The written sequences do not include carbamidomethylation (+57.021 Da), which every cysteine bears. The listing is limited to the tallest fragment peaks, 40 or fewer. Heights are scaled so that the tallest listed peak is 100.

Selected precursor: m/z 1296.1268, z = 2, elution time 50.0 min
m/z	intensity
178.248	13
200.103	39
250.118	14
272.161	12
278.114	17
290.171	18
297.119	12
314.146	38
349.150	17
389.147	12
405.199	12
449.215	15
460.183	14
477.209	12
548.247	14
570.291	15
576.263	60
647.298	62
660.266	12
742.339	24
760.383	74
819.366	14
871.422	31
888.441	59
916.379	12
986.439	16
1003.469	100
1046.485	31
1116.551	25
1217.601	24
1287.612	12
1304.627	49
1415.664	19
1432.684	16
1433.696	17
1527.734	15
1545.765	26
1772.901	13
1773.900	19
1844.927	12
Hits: {"AQNYAEAANLLQSTLDQLAGNDE(+14.02)K": "probable"}
Calculated mass: 2590.2511 Da
Share of listed intensity explained: 90%
Backbone bonds with an ion: 17 of 23
Neutral mass: 2590.239 Da
Order not fixed by the main ion series: A1-Q2, E6-A8, N9-L10, G20-N21, E23-K24
Peak labels:
y2 290.171
y3 405.199
y5 576.263
y6 647.298
y7 760.383
y8 888.441
y9 1003.469
y10 1116.551
y11 1217.601
y12 1304.627
y13 1432.684
y14 1545.765
y16 1772.901
b2 200.103
b3 314.146
b4 477.209
b5 548.247
b8 819.366
b10 1046.485
y2-H2O 272.161
y8-NH3 871.422
y9-NH3 986.439
y13-NH3 1415.664
b3-NH3 297.119
b4-NH3 460.183
b6-NH3 660.266
b9-NH3 916.379
a4 449.215
internal NY-CO 250.118
internal NY 278.114
internal NYA 349.150
y13 iso1 1433.696
y16 iso1 1773.900

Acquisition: Sample: Prevotella intermedia ATCC 25611 = DSM 20706. Enzyme used for proteolysis: trypsin. The instrument used was Orbitrap Fusion Lumos.